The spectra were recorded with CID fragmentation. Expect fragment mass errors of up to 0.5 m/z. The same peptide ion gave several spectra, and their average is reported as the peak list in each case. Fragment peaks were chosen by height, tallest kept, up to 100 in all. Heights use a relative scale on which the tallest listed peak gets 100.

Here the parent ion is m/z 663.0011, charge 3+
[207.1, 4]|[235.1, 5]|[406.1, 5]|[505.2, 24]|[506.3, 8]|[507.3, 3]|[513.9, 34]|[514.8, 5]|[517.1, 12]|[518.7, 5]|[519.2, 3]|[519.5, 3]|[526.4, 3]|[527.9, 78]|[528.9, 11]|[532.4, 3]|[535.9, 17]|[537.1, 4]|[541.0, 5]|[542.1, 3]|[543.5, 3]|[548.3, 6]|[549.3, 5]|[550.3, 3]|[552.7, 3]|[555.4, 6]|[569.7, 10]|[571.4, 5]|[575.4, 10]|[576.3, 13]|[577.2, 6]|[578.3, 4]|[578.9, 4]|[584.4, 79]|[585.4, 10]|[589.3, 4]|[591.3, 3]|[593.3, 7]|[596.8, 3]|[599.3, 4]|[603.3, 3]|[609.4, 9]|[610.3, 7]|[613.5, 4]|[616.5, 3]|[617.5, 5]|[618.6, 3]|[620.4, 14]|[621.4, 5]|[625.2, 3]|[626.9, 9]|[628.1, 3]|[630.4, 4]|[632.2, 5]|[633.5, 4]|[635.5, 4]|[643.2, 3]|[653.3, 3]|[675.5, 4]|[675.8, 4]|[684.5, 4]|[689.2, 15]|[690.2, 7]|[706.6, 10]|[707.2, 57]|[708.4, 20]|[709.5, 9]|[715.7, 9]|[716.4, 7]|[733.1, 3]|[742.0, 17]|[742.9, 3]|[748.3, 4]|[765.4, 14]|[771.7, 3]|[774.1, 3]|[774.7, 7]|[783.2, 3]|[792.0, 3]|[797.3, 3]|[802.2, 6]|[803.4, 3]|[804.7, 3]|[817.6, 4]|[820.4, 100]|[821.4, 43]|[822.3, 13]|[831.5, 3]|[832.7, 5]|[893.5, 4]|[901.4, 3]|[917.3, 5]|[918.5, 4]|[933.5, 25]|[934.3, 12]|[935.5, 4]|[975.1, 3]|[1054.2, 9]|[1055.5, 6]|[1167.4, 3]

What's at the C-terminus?
Arginine, R.

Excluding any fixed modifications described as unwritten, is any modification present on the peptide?
Yes, report cyclisation to pyroglutamate on Q1 and carbamidomethylation on C15.

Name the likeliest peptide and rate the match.
Q[Gln->pyro-Glu]VLDHLMPHLLSDVC[Carbamidomethyl]AR - 99%

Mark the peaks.
* 406.1 = y3
* 505.2 = y4
* 506.3 = y4 13C
* 517.1 = y13^3
* 527.9 = b9^2
* 535.9 = y9^2
* 575.4 = b10-18^2 or y10-18^2
* 576.3 = b5
* 577.2 = b5 13C
* 584.4 = y10^2 or b10^2
* 603.3 = y5-17
* 620.4 = y5
* 621.4 = y5 13C
* 706.6 = y12^2
* 707.2 = y6
* 742.0 = b13^2
* 820.4 = y7 or b7
* 933.5 = y8

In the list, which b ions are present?
b5, b9 and b13.

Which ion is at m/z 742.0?
That's b13^2 at m/z 742.0, in other words the first 13 residues (QVLDHLMPHLLSD), charge 2+.

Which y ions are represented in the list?
y3, y4, y5, y6, y8, y9, y12 and y13.